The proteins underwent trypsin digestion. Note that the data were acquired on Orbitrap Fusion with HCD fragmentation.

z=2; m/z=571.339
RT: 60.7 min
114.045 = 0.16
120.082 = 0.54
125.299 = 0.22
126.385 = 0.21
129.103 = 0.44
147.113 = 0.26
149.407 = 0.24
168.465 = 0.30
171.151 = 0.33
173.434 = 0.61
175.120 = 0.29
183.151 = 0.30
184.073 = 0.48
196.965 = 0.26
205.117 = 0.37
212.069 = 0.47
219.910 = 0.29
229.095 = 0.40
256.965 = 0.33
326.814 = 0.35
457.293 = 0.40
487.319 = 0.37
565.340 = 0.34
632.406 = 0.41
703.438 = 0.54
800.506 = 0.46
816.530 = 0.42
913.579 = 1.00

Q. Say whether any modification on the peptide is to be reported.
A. No, there is none to report.

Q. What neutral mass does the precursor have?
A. Mass (neutral) 1140.663 Da, computed as (m/z − 1.00728) × 2.

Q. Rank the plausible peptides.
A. NNPLAAISTLK (prob. 99%)

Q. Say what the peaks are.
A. [(129.10, "y1-H2O"), (147.11, "y1"), (212.07, "b2-NH3"), (229.10, "b2"), (457.29, "y9++"), (632.41, "y6"), (703.44, "y7"), (816.53, "y8"), (913.58, "y9")]

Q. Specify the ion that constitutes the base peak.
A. m/z 913.579 is identified as y9, representing the last 9 residues (PLAAISTLK), charge 1+.

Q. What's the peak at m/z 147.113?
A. The identity of the m/z 147.113 peak is y1: the last residue (K), charge 1+.